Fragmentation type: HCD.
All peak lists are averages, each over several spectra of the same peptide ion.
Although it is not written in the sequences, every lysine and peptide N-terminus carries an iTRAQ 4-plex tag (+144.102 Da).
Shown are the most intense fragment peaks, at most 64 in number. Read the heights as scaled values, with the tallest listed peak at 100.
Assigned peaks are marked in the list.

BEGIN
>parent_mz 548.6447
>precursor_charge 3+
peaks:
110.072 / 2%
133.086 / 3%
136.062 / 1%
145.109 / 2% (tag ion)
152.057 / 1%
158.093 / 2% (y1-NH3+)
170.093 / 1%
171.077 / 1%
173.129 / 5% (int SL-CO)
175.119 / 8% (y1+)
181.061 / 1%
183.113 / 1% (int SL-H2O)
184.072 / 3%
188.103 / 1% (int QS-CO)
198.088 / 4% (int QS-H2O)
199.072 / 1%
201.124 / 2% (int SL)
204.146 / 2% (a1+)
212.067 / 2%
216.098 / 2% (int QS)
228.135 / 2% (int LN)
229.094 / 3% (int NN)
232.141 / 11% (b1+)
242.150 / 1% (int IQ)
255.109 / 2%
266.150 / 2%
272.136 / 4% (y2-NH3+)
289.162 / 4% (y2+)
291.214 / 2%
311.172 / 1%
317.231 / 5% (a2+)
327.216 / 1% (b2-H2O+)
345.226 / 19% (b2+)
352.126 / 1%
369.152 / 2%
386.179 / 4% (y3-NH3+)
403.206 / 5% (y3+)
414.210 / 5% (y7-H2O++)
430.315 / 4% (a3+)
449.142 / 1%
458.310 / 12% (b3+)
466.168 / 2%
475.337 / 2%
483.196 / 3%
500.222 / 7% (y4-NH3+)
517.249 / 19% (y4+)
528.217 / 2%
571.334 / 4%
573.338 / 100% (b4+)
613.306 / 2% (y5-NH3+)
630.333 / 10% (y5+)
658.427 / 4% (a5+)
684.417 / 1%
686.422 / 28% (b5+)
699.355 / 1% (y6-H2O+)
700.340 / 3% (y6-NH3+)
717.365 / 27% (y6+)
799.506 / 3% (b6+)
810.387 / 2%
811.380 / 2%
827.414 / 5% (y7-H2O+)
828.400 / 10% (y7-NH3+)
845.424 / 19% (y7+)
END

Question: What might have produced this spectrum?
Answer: SIIDLIQSLNNNR
Confidence: high, 99%

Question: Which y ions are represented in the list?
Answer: y1, y2, y3, y4, y5, y6 and y7.

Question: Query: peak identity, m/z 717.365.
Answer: Assignment for m/z 717.365: y6+, i.e. the last 6 residues (SLNNNR), charge 1+.

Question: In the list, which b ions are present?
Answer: b1, b2, b3, b4, b5 and b6.